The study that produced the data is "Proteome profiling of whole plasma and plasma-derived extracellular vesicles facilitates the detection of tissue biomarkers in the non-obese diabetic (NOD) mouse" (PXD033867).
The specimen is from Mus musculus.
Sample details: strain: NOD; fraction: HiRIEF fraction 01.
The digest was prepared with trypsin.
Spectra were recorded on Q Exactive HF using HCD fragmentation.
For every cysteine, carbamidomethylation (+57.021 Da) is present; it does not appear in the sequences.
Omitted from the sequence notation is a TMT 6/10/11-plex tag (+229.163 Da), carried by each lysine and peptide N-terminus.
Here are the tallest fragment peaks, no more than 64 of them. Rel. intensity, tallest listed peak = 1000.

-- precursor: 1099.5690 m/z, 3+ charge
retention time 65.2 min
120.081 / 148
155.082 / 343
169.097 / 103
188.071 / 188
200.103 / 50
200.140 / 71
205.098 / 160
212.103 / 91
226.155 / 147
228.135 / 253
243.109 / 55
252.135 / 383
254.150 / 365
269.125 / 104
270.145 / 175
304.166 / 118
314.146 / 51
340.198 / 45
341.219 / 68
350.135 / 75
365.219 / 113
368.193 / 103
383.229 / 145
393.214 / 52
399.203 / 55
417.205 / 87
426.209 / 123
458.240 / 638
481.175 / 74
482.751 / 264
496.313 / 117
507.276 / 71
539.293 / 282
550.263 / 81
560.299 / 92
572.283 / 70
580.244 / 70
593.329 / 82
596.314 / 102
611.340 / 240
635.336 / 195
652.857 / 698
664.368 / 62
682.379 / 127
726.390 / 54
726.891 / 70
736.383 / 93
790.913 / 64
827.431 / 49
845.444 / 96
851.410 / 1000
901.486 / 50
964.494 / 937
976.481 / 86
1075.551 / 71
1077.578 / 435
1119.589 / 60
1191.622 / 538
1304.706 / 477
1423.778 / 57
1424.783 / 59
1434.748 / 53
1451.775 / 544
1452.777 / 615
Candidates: {"NYQTDIINLFPATLIDAYMVAQNPGVW": 0.99}
Modifications: only the fixed ones | Elemental formula: C150[13C]4H231N34[15N]O43S | Theoretical neutral mass: 3295.6790 Da | Explained intensity: 74% | Bond coverage: 13 of 26 | Protein match: Ceruloplasmin (Cp, Q61147) | Species: Mus musculus | Observed mass: 3295.685 Da | Specificity: one end was not made by the enzyme
Peak identities: immonium F (120.081) | int. PG (155.082) | int. PA (169.097) | int. AQ (200.103) | int. IN-CO (200.140) | y1 (205.098) | int. NP (212.103) | int. IN (228.135) | int. QN (243.109) | int. PAT-H2O (252.135) | int. PGV (254.150) | int. NPG (269.125) | int. PAT (270.145) | y2 (304.166) | int. AQN (314.146) | int. IIN (341.219) | int. DAY (350.135) | int. NPGV (368.193) | int. PATL (383.229) | y4 (458.240) | int. DAYM (481.175) | int. PATLI (496.313) | b2 (507.276) | y5 (572.283) | int. PATLID (611.340) | b3 (635.336) | b4 (736.383) | b5 (851.410) | b6 (964.494) | b7 (1077.578) | b8 (1191.622) | b9 (1304.706) | a10 (1423.778) | a10 isotope (1424.783) | b10-NH3 (1434.748) | b10 (1451.775) | b10 isotope (1452.777)